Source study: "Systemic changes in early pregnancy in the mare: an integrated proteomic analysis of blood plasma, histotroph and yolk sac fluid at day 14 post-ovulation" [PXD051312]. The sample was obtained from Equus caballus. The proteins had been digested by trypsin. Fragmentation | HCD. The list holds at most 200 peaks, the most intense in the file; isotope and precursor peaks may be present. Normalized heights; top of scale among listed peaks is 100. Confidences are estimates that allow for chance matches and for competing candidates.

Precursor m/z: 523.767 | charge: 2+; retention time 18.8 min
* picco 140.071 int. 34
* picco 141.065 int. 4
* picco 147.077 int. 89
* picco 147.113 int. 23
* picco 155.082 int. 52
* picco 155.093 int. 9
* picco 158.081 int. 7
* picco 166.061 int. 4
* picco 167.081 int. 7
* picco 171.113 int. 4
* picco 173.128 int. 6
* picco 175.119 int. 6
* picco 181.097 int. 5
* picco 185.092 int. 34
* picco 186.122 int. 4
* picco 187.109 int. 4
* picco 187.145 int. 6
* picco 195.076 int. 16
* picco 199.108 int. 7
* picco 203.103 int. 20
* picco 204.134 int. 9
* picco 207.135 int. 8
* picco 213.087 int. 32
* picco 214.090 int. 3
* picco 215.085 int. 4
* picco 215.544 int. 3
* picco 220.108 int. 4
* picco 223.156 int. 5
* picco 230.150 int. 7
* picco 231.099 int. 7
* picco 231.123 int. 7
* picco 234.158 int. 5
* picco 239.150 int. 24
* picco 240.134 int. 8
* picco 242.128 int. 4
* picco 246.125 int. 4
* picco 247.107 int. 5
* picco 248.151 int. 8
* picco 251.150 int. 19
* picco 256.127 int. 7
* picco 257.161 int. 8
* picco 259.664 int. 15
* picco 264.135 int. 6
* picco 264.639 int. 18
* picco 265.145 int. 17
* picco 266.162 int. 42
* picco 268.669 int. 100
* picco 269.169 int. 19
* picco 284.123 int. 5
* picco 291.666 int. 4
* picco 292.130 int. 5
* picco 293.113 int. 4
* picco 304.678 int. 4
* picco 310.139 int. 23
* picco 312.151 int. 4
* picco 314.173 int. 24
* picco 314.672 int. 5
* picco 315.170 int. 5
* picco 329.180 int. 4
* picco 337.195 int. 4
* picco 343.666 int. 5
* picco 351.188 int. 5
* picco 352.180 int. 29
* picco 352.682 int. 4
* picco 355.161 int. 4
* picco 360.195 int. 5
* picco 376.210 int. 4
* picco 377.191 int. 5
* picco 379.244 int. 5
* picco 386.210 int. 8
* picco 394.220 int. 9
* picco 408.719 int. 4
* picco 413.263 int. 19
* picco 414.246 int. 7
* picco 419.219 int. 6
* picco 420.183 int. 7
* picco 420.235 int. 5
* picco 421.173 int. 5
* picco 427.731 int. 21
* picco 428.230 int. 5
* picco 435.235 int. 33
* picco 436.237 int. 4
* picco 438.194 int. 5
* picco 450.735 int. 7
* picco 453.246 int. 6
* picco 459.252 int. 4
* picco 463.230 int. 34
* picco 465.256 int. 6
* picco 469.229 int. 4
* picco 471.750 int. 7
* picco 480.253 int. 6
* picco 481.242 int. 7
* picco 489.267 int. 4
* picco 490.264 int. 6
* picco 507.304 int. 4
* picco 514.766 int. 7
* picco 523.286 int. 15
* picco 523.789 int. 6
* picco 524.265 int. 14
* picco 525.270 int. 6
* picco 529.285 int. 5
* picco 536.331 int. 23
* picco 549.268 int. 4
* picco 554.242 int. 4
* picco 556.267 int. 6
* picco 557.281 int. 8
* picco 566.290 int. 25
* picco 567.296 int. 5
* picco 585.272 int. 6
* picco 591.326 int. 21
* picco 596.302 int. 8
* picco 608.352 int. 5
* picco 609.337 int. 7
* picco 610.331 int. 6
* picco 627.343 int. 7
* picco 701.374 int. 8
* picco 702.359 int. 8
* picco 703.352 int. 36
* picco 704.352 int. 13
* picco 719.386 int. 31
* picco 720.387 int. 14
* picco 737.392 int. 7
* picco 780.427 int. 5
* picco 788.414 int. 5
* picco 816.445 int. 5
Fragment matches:
147.077 y1
703.352 y5
463.230 b4-H2O
213.087 b2-H2O
719.386 b6-H2O
352.180 y5++
566.290 y4
310.139 y2
591.326 b5-H2O
203.103 a2
720.387 b6-H2O M+1
704.352 y5 M+1
394.220 internal-HKQ
557.281 internal-HKQY
737.392 b6
231.099 b2
481.242 b4
609.337 b5
514.766 prec-H2O++
450.735 b7++
453.246 a4
421.173 y3-NH3
343.666 y5-NH3++
292.130 y2-H2O
379.244 internal-LHK
360.195 b6-H2O++
567.296 y4 M+1
816.445 y6
438.194 y3
459.252 y7++
549.268 y4-NH3
507.304 internal-LHKQ
408.719 y6++
352.682 y5++ M+1
293.113 y2-NH3
214.090 b2-H2O M+1
Candidate sequences:
1. ETLHKQYQ (99%)
Molecular formula: C46H71N13O15 | Theoretical neutral mass: 1045.5193 Da | Explained intensity: 35% | Bond coverage: 7 of 7 | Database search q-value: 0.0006 | From protein: Legumain (LGMN, F6QSX9) | Residues: 260-267 | Protein's organism: Equus caballus | Measured neutral mass: 1045.519 Da | Termini: one end was not made by the enzyme | Residues the ladder does not order: none